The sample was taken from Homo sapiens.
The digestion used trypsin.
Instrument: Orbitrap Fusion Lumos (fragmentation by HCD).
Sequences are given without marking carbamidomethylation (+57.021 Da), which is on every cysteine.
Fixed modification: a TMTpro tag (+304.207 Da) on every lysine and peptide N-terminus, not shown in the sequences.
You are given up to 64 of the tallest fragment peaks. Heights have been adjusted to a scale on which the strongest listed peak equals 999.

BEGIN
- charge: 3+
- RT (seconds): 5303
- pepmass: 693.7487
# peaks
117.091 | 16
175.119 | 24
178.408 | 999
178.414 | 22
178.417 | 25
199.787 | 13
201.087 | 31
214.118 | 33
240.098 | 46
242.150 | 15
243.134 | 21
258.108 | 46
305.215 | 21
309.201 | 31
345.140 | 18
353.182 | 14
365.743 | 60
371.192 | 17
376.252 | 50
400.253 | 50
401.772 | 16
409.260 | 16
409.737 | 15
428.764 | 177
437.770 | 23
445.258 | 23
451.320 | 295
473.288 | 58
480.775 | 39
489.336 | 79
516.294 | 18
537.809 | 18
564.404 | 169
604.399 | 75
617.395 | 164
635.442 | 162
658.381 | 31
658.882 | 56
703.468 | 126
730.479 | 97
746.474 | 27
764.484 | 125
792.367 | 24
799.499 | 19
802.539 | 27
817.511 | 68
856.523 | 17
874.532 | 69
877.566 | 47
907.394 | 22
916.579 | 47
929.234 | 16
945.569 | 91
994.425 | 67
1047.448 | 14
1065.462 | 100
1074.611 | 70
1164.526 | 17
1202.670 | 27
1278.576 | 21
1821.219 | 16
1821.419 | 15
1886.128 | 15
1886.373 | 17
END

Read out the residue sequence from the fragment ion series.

A neutral mass of 2078.224 Da follows from the precursor at m/z 693.7487 with charge 3+.

Series: y; read from: C-terminus; start: water plus a proton (19.018):
y1 451.320: +432.302 = K(+304.21)
y2 564.404: +113.084 = L/I
y3 635.442: +71.038 = A
y4 764.484: +129.042 = E
y5 877.566: +113.082 = L/I
Delta mass, final y ion to intact peptide (MH+): 1201.67 = a stretch that the mass alone does not identify

The b-ion series, read from the N-terminus, with a start of 1.007 (one proton):
b1 376.252: +375.245 = A with the terminal +304.21
b2 489.336: +113.084 = L/I
b3 617.395: +128.059 = Q
b4 730.479: +113.084 = L/I
b5 817.511: +87.032 = S
b6 874.532: +57.021 = G
b7 945.569: +71.037 = A
b8 1074.611: +129.042 = E
b9 1202.670: +128.059 = Q

AIQLSGAEQLEALK, calculated mass 2078.223 Da, is the peptide that was matched. These steps cannot tell L from I.

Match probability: 99%
Interpreted peaks: 240.098: GAE-H2O internal, 258.108: GAE internal, 305.215: whole tag, 345.140: SGAE internal, 353.182: EQL-H2O internal, 371.192: EQL internal, 376.252: b1, 451.320: y1, 489.336: b2, 564.404: y2, 617.395: b3, 635.442: y3, 730.479: b4, 746.474: y4-H2O, 764.484: y4, 799.499: b5-H2O, 817.511: b5, 856.523: b6-H2O, 874.532: b6, 877.566: y5, 945.569: b7, 1074.611: b8, 1202.670: b9